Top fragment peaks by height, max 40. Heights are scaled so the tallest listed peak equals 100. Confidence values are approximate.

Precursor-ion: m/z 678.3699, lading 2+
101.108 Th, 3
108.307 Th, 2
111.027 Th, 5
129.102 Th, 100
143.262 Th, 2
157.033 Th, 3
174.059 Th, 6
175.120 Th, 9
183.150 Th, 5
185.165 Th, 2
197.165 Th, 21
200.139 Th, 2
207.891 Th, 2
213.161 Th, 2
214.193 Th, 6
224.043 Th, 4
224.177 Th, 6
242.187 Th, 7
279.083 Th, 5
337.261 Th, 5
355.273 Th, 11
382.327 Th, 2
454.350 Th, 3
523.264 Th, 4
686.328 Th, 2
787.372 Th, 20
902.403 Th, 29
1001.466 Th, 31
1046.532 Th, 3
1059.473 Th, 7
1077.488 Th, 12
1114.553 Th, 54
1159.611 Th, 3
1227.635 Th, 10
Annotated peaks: 101.108: a1 | 175.120: y1 | 185.165: int IV-28 | 213.161: int IV | 214.193: a2 | 224.177: b2-18 | 242.187: b2 | 337.261: b3-18 | 355.273: b3 | 523.264: y5 | 686.328: y6 | 787.372: y7 | 902.403: y8 | 1001.466: y9 | 1114.553: y10 | 1227.635: y11
Match: KIIVDTYGGYAR
How sure: 99%
Chemical formula: C62H98N16O18
Theoretical neutral mass: 1354.7245 Da
Backbone bonds with an ion: 8 of 11
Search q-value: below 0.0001
Protein match: S-adenosylmethionine synthase (metK, P54419)
Protein's organism: Bacillus subtilis

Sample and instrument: The sample originates from Bacillus subtilis subsp. subtilis str. 168. Experimental condition: strain: 168. Proteins were subjected to digestion with trypsin. Note that the instrument was Q Exactive.